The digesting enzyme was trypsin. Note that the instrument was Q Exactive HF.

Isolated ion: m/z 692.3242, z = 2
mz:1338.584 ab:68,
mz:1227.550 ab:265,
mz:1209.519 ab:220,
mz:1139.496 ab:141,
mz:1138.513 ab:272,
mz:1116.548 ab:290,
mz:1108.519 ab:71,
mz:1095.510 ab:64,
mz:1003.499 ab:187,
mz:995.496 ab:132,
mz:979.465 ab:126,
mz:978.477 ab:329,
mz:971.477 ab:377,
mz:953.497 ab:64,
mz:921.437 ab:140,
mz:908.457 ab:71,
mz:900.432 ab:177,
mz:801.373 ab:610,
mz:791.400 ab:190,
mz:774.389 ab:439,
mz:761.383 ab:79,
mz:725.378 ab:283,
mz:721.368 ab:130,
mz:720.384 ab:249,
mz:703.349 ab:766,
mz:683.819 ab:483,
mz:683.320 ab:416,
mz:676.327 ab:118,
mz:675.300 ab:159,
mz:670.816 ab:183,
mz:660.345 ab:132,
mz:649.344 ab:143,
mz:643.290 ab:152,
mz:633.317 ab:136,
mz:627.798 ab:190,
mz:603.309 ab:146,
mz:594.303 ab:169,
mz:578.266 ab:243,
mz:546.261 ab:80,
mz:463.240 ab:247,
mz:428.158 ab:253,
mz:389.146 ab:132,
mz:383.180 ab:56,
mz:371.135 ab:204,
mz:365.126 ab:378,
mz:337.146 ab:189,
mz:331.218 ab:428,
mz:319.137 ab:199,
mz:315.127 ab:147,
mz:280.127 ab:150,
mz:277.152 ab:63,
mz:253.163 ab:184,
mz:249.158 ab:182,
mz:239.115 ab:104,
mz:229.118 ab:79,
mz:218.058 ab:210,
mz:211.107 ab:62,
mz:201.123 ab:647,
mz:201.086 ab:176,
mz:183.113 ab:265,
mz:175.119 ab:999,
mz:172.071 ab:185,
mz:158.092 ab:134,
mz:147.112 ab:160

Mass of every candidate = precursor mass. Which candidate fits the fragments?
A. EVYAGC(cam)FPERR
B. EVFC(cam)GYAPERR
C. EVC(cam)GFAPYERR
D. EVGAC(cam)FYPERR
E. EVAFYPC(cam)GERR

Answer: C
The matched b and y ions number 7 for A, 7 for B, 10 for C, 7 for D and 6 for E.

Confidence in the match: 99%
Ion assignments:
ion	m/z
y1	175.119
y5-NH3	703.349
a2	201.123
prec-NH3^2+	683.819
y6-NH3	774.389
y2	331.218
prec-H2O^2+	683.320
int. C(cam)GF	365.126
y8-NH3	978.477
y9-NH3	1138.513
b4-H2O	428.158
y5	720.384
y9^2+	578.266
b10	1209.519
int. C(cam)G	218.058
b3-H2O	371.135
y10^2+	627.798
y6	791.400
y7-NH3	921.437
y1-NH3	158.092
y8	995.496
b3	389.146
int. PYER	546.261
b2	229.118
b2-H2O	211.107